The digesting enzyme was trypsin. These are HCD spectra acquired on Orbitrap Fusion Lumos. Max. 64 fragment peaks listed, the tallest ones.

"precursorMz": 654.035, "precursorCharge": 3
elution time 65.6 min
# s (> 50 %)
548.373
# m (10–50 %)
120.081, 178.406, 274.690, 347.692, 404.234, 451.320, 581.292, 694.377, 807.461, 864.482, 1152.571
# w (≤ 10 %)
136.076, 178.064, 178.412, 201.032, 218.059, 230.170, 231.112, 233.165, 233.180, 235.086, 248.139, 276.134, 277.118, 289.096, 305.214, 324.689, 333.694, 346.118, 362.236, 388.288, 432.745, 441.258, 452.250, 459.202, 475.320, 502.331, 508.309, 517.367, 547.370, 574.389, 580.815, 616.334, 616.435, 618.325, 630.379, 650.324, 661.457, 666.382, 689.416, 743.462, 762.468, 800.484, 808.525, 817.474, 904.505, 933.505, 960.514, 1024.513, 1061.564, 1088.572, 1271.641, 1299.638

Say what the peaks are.
- immonium F, 120.081
- internal GC(cam), 218.059
- internal QF-28, 248.139
- y2^2, 274.690
- internal QF, 276.134
- internal C(cam)Q, 289.096
- whole tag, 305.214
- internal GC(cam)Q, 346.118
- y1, 451.320
- b1, 452.250
- internal LGC(cam)Q, 459.202
- y2, 548.373
- b2, 581.292
- b3-64, 630.379
- y3, 661.457
- a3, 666.382
- b3, 694.377
- b4-64, 743.462
- b5-64, 800.484
- b4, 807.461
- y4, 808.525
- b5, 864.482
- b6-64, 960.514
- b6, 1024.513
- b7-64, 1088.572
- b7, 1152.571
- a8, 1271.641
- b8, 1299.638

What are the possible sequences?
(tmtpro)-M(ox)ELLGC(cam)QFIPK(tmtpro)
ID confidence: 99%

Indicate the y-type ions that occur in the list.
y1, y2, y3 and y4.

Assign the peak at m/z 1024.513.
The ion at m/z 1024.513 is b6, corresponding to the first 6 residues (MELLGC), charge 1+.

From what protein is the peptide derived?
Discoidin, CUB and LCCL domain-containing protein 2 (DCBLD2, Q96PD2), residues 444 to 454.

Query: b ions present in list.
b1, b2, b3, b4, b5, b6, b7 and b8.